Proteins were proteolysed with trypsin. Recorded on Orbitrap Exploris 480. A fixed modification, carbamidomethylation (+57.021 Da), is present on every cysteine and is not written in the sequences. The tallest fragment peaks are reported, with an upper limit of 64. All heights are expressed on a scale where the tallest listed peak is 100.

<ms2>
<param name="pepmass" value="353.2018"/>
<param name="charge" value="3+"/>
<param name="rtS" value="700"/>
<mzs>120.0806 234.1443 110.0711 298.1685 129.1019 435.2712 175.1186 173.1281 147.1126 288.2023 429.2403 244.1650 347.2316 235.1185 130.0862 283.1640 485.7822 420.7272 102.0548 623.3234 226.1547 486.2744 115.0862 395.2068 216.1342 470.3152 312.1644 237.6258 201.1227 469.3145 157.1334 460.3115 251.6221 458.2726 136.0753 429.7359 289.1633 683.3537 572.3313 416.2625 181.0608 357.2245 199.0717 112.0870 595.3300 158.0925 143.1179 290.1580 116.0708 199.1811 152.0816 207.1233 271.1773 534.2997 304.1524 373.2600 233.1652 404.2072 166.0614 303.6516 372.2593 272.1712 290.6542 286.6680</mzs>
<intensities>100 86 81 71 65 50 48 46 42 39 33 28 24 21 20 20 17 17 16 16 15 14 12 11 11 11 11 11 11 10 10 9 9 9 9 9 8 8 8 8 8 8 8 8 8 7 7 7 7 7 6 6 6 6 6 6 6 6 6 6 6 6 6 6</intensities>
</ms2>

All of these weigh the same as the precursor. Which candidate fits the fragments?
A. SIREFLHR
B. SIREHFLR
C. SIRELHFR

Chosen: B (SIREHFLR). Matches among the b and y ions: 8 for A, 11 for B and 8 for C.

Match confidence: near certain, 99%
Peak identities: 175.1186 [y1+ +R] | 288.2023 [y2+ +L] | 435.2712 [y3+ +F] | 572.3313 [y4+ +H] | 286.6680 [y4++] | 429.2403 [y6++ +RE] | 485.7822 [y7++ +I] | 201.1227 [b2+ +SI] | 357.2245 [b3+ +R] | 623.3234 [b5+ +EH] | 312.1644 [b5++] | 158.0925 [y1-NH3+] | 271.1773 [y2-NH3+] | 420.7272 [y6-NH3++] | 303.6516 [b5-NH3++] | 173.1281 [a2+] | 595.3300 [a5+] | 102.0548 [E immonium] | 110.0711 [H immonium] | 112.0870 [R-NH3 immonium] | 120.0806 [F immonium]